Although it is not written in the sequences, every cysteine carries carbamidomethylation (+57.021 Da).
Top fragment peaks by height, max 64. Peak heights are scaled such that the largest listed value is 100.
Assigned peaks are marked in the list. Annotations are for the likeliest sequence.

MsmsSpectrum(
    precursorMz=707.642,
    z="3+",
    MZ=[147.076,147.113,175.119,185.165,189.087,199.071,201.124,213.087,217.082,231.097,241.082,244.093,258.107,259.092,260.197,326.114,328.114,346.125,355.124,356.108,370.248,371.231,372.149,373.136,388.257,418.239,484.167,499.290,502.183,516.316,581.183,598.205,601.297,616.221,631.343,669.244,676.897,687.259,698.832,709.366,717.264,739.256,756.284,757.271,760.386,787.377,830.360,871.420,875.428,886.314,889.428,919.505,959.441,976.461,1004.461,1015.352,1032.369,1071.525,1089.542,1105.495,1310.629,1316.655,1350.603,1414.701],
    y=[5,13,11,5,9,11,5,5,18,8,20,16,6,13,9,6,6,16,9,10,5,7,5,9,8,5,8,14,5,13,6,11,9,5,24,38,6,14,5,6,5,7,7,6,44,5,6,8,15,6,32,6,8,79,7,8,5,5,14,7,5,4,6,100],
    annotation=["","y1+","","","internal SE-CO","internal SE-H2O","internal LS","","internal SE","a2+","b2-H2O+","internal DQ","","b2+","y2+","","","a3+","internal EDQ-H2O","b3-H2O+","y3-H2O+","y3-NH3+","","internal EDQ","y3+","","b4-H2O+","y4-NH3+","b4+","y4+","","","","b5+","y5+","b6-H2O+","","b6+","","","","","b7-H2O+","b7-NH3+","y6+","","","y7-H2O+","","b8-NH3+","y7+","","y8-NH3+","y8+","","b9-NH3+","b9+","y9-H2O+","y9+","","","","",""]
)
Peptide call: EEDQNASEELSEEDQQLK
Est. probability: 0.99
Other possibilities: nothing close
Bond coverage: 13 of 17; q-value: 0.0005; Protein: 26S proteasome regulatory subunit RPN1 (SMACR_04798, A0A8S9A7L0); Observed mass: 2119.904 Da

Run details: The sample material stems from Sordaria macrospora. The sample: material: mycelium; medium: Sordaria Westergaard's medium with 50 nM biotin and 40 mg/L arginine; time: 4 days growth; treatment: biotin boost 10 µM, 30 min; extract: biotin affinity purification (Strep-Tactin). Digest: trypsin. Analysis was carried out on Q Exactive HF. Note that fragments of known charge are reported as if singly charged.